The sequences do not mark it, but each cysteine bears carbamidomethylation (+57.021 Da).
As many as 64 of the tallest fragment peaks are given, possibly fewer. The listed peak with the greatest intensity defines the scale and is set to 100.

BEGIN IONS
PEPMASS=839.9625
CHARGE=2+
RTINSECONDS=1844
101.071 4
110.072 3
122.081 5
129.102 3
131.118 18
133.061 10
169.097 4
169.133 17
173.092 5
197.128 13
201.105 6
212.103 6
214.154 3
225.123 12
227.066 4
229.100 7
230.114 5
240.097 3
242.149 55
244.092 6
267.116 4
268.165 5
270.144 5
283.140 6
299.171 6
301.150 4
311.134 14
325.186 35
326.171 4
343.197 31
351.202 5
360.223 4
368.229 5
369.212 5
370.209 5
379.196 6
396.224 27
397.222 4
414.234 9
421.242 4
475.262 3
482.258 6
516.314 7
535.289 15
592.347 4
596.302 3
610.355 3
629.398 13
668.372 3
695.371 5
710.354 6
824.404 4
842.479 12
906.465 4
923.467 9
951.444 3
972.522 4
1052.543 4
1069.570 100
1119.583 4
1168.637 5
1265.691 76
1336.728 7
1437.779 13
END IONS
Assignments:
| m/z | ion |
|---|---|
| 516.314 | y4 |
| 629.398 | y5 +L |
| 421.242 | y7²⁺ +PD |
| 972.522 | y8 +M |
| 1069.570 | y9 +P |
| 535.289 | y9²⁺ |
| 1168.637 | y10 +V |
| 1265.691 | y11 +P |
| 1336.728 | y12 +A |
| 1437.779 | y13 +T |
| 242.149 | b2 +LQ |
| 343.197 | b3 +T |
| 414.234 | b4 +A |
| 610.355 | b6 +PV |
| 1052.543 | y9-NH3 |
| 225.123 | b2-NH3 |
| 325.186 | b3-H2O |
| 326.171 | b3-NH3 |
| 396.224 | b4-H2O |
| 592.347 | b6-H2O |
| 214.154 | a2 |
| 169.097 | internal AP |
| 169.133 | internal PV-CO |
| 173.092 | internal TA |
| 197.128 | internal PV |
| 201.105 | internal PM-CO |
| 212.103 | internal QT-H2O |
| 229.100 | internal PM |
| 230.114 | internal QT |
| 268.165 | internal APV |
| 270.144 | internal TAP |
| 283.140 | internal QTA-H2O |
| 301.150 | internal QTA |
| 369.212 | internal TAPV |
| 101.071 | Imm-Q |
Leading candidate: LQTAPVPMPDLKNVR (confidence 90%)
Formula: C74H127N21O21S | Theoretical neutral mass: 1677.9236 Da | Mass error: -7.8 ppm | Bonds covered: 9 of 14 | Stretches of unproven order: L1-Q2, P9-D10, K12-R15

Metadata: enzyme=trypsin. Note that the instrument was Q Exactive.